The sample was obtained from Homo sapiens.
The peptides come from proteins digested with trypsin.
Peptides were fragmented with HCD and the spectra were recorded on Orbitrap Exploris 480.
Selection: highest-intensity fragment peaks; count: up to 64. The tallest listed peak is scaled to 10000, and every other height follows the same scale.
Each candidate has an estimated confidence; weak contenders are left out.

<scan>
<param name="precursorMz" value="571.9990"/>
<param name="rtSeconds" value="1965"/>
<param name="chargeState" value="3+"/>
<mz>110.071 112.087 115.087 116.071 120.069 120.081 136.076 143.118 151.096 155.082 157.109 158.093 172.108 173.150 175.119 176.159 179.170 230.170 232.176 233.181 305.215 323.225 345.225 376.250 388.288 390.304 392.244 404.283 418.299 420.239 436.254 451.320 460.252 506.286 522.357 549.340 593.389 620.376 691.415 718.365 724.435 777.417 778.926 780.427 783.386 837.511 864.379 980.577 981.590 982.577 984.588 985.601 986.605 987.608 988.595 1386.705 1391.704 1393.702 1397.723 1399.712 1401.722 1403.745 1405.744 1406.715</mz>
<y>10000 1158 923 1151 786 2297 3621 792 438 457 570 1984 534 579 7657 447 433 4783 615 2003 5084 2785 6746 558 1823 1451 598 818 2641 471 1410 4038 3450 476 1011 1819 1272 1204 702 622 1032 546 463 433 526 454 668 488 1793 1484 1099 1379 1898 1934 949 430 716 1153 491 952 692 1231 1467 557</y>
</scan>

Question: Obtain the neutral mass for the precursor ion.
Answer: 1712.975 Da = 3 × (m/z − 1.00728).

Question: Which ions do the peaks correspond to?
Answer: {"y1 +R": 175.119, "y3 +GI": 345.225, "y4 +D": 460.252, "b1 +(tmtpro)-L": 418.299, "y1-H2O": 157.109, "y1-NH3": 158.093, "a1": 390.304, "imm. R-NH3": 112.087, "intact tag": 305.215}

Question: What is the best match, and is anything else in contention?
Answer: (tmtpro)-LK(tmtpro)MSADDGIR
Confidence: near certain